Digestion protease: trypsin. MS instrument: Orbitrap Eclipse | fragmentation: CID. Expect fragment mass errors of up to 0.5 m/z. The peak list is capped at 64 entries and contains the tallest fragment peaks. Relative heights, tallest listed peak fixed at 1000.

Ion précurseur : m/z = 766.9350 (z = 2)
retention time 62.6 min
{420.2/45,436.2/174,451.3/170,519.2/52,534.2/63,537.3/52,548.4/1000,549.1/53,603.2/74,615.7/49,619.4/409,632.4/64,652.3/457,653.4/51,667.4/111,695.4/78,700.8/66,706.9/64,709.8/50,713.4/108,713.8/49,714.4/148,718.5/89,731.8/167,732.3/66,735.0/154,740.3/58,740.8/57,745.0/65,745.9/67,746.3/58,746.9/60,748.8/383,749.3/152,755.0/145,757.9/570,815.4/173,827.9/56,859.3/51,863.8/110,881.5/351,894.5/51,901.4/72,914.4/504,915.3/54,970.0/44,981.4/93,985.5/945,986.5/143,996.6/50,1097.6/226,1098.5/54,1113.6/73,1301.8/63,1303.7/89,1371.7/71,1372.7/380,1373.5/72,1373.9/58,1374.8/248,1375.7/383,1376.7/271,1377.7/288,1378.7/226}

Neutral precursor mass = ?
The neutral mass is 1531.855 Da, from (m/z − 1.00728) × 2.

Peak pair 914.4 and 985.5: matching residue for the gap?
For a gap of 71.1, the match is alanine (A), with residue mass 71.0.

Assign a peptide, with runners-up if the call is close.
(tmtpro)-MTDYVAPK(tmtpro) (prob. 99%)

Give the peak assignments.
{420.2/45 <unassigned>,436.2/174 <b1>,451.3/170 <y1>,519.2/52 <b2-H2O>,534.2/63 <unassigned>,537.3/52 <b2>,548.4/1000 <y2>,549.1/53 <unassigned>,603.2/74 <unassigned>,615.7/49 <unassigned>,619.4/409 <y3>,632.4/64 <unassigned>,652.3/457 <b3>,653.4/51 <b3 isotope>,667.4/111 <unassigned>,695.4/78 <unassigned>,700.8/66 <unassigned>,706.9/64 <unassigned>,709.8/50 <unassigned>,713.4/108 <unassigned>,713.8/49 <unassigned>,714.4/148 <unassigned>,718.5/89 <y4>,731.8/167 <unassigned>,732.3/66 <unassigned>,735.0/154 <unassigned>,740.3/58 <unassigned>,740.8/57 <unassigned>,745.0/65 <unassigned>,745.9/67 <unassigned>,746.3/58 <unassigned>,746.9/60 <unassigned>,748.8/383 <unassigned>,749.3/152 <unassigned>,755.0/145 <unassigned>,757.9/570 <precursor-H2O++>,815.4/173 <b4>,827.9/56 <unassigned>,859.3/51 <unassigned>,863.8/110 <unassigned>,881.5/351 <y5>,894.5/51 <unassigned>,901.4/72 <unassigned>,914.4/504 <b5>,915.3/54 <b5 isotope>,970.0/44 <unassigned>,981.4/93 <unassigned>,985.5/945 <b6>,986.5/143 <b6 isotope>,996.6/50 <y6>,1097.6/226 <y7>,1098.5/54 <y7 isotope>,1113.6/73 <unassigned>,1301.8/63 <unassigned>,1303.7/89 <unassigned>,1371.7/71 <unassigned>,1372.7/380 <unassigned>,1373.5/72 <unassigned>,1373.9/58 <unassigned>,1374.8/248 <unassigned>,1375.7/383 <unassigned>,1376.7/271 <unassigned>,1377.7/288 <unassigned>,1378.7/226 <unassigned>}

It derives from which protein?
2,3,4,5-tetrahydropyridine-2,6-dicarboxylate N-succinyltransferase (dapD, A0ABY3WSC8), residues 166 to 173.

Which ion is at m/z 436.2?
m/z 436.2 = b1; the first residue (M), charge 1+.